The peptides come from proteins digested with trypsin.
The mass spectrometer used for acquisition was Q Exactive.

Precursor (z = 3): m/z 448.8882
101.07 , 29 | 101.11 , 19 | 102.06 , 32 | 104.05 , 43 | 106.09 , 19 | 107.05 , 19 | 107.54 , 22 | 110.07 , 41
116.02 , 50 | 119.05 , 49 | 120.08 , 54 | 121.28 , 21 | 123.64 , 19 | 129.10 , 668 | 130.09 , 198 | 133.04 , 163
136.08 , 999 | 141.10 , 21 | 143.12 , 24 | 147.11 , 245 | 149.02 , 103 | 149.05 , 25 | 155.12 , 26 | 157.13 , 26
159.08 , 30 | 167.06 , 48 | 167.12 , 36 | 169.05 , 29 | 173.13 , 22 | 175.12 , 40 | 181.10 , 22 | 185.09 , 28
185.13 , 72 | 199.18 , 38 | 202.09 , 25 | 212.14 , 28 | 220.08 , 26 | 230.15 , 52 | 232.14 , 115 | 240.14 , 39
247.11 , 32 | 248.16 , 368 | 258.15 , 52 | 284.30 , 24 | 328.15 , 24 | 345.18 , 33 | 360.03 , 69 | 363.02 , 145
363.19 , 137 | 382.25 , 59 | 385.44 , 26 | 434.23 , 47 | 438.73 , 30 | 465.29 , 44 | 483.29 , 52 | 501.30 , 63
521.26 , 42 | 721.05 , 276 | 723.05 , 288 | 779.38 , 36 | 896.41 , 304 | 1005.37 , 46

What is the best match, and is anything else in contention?
KGLTTYC(+57.02)SAN(+0.98)TK, confident, 99%

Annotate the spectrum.
immonium Y (136.08) | y1-H2O (129.10) | y2 (248.16) | y1 (147.11) | y1-NH3 (130.09) | immonium C(cam) (133.04) | y3 (363.19) | b5 (501.30) | b4-H2O (382.25) | b5-H2O (483.29) | y2-H2O (230.15) | y4 (434.23) | y5 (521.26) | y3-H2O (345.18) | internal SA (159.08) | b3-H2O++ (141.10) | a1 (101.11)